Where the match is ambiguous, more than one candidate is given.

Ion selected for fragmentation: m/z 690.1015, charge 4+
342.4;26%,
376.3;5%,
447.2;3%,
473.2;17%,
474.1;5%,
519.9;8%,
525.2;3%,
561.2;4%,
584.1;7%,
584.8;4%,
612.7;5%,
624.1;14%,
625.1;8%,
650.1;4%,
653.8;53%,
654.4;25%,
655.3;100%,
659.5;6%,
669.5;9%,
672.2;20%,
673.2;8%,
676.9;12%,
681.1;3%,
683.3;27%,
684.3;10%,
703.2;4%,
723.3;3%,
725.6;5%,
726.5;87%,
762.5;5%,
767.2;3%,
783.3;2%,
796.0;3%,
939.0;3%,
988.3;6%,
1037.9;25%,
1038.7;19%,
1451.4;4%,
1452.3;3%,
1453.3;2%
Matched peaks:
- y4 2+, 342.4
- y1, 376.3
- y2, 473.2
- y2 isotope, 474.1
- b3, 650.1
- y10 2+, 653.8
- b9 2+, 676.9
- y4, 683.3
- y4 isotope, 684.3
- y11 2+, 703.2
- b10 2+, 726.5
- y13 2+, 796.0
- b15 2+, 988.3
- b16 2+, 1037.9
- b10, 1451.4
- b10 isotope, 1452.3
Top candidate: [+229.1629]-EC[+57.0215]MC[+57.0215]EVEGQVPC[+57.0215]PGLVPLPK[+229.1629], probability 0.99
Chemical formula: C113[13C]8H199N27[15N]2O35S4; Precursor error: -0.2 ppm; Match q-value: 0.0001; Measured neutral mass: 2756.377 Da; Order not fixed by the main ion series: E1-M3, C4-E7, G8-Q9, P11-L15, P17-L18

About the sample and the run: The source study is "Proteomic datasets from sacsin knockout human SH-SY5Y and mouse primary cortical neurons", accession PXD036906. Origin (species): Mus musculus. Protein digestion was performed with trypsin. Fragmentation used: CID. Fragment m/z values are accurate only to about 0.5.